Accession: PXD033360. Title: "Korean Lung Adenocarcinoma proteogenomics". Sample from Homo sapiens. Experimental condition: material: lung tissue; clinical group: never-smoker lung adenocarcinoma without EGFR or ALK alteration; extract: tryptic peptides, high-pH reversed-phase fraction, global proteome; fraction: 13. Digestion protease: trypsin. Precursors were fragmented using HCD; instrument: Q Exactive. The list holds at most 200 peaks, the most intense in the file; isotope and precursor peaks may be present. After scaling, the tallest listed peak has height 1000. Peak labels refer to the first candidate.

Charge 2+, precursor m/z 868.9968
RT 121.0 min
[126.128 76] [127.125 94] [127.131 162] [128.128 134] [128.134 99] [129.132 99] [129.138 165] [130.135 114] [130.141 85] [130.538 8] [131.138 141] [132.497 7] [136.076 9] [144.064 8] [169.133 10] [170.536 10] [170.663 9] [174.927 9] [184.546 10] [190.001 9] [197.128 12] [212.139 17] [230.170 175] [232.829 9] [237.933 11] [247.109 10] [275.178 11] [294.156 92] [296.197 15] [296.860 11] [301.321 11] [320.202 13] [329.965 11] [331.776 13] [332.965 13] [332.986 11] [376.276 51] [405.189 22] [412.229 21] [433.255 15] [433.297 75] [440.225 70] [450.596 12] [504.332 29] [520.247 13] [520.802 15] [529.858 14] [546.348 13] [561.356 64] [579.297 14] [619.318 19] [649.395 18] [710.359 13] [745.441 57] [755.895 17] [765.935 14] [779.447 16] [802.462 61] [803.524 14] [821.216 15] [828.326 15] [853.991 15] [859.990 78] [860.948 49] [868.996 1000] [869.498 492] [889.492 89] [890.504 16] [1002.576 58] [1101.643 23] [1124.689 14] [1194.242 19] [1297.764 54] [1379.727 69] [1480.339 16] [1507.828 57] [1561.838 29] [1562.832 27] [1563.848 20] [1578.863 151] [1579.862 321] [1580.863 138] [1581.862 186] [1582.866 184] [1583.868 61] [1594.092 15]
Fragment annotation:
376.276 y1
433.297 y2
504.332 y3
561.356 y4
745.441 y6
802.462 y7
889.492 y8
1002.576 y9
1101.643 y10
1297.764 y12
440.225 b4
520.247 b5-17
619.318 b6-17
412.229 a4
859.990 parent-18^2
868.996 parent^2
296.197 PVV internal
230.170 tag ion
126.128 reporter ion
127.125 reporter ion
127.131 reporter ion
128.128 reporter ion
128.134 reporter ion
129.132 reporter ion
129.138 reporter ion
130.135 reporter ion
130.141 reporter ion
131.138 reporter ion
869.498 parent^2 13C
Best candidate: [Acetyl]-SGPRPVVLSGPSGAGK[TMT6plex] (0.99)
Molecular formula: C73[13C]4H130N21[15N]O23
Monoisotopic mass: 1735.9784 Da
Precursor mass error: +0.4 ppm
Bonds covered: 10 of 15
Source protein: Guanylate kinase (GUK1, Q16774)
Residues: 2-17
Protein's organism: Homo sapiens
Observed mass: 1735.979 Da
Order not shown by the fragments: S1-R4, P5-V6, P11-S12